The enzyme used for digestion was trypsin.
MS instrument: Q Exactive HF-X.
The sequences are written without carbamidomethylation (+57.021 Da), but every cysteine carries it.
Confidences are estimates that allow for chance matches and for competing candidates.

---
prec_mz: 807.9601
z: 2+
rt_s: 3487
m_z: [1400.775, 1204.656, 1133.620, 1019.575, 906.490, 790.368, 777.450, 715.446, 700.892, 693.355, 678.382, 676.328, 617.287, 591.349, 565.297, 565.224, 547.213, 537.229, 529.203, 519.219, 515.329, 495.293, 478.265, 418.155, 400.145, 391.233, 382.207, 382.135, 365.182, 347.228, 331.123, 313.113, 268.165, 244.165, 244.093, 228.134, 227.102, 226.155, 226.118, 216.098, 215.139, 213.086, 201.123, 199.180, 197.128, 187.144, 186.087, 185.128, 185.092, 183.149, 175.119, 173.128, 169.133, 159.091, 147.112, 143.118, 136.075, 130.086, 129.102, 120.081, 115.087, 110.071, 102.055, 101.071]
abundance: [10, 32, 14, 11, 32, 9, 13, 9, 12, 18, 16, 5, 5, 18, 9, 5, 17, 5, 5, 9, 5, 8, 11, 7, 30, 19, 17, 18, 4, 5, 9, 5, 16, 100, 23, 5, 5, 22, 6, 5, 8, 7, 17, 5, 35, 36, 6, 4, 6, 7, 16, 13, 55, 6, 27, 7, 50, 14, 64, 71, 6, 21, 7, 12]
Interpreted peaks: 147.112 -> y(1)+ +K, 347.228 -> y(3)+ +TV, 591.349 -> y(5)+ +PF, 678.382 -> y(6)+ +S, 777.450 -> y(7)+ +V, 906.490 -> y(8)+ +E, 1019.575 -> y(9)+ +I, 1133.620 -> y(10)+ +N, 1204.656 -> y(11)+ +A, 1400.775 -> y(13)+ +PV, 700.892 -> y(13)++, 215.139 -> b(2)+ +TI, 129.102 -> y(1)-H2O+, 130.086 -> y(1)-NH3+, 197.128 -> b(2)-H2O+, 187.144 -> a(2)+, 268.165 -> int PVA, 382.207 -> int PVAN, 495.293 -> int PVANI, 102.055 -> imm E, 120.081 -> imm F
Leading candidate: TIPVANIEVSPFTVK
Match confidence: firm
Formula: C75H123N17O22
Monoisotopic mass: 1613.9029 Da
Explained intensity: 43%
Backbone bonds with an ion: 10 of 14
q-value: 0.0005
Precursor neutral mass: 1613.906 Da
Order taken from the database: T1-I2, P3-V4, P11-F12, T13-V14